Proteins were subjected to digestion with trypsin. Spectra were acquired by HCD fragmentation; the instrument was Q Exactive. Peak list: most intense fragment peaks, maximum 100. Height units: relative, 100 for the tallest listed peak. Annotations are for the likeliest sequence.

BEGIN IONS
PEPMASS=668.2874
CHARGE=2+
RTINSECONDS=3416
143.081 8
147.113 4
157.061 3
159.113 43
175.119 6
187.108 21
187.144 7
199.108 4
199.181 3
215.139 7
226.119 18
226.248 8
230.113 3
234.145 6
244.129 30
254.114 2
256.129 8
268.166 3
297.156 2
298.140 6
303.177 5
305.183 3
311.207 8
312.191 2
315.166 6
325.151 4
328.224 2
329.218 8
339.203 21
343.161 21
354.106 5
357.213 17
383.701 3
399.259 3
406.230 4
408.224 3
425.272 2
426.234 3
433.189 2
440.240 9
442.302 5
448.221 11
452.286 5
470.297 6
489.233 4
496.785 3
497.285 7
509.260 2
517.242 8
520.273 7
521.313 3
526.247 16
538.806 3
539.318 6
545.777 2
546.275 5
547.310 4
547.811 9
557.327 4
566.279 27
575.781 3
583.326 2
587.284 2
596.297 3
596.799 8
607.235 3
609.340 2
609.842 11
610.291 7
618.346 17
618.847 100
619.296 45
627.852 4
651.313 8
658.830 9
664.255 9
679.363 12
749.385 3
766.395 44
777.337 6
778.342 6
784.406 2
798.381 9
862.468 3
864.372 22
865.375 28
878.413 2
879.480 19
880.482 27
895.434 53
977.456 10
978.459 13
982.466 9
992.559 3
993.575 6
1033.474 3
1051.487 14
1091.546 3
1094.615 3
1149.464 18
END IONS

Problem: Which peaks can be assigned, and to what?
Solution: y1 (147.113), a2 (159.113), b2 (187.108), y2 (234.145), b3-H3PO4 (256.129), y3 (305.183), b4-H3PO4 (343.161), b3 (354.106), y4 (406.230), y8++ (448.221), y5 (520.273), y10-H3PO4++ (526.247), y11-H3PO4++ (575.781), b6-H3PO4 (587.284), precursor-H3PO4++ (619.296), y6 (651.313), y7 (798.381), y8-NH3 (878.413), y8 (895.434), y9 (982.466), y10-H3PO4 (1051.487), y10 (1149.464)

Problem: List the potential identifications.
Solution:
1. SVS(+79.97)SPFMNTASK (prob. 99%)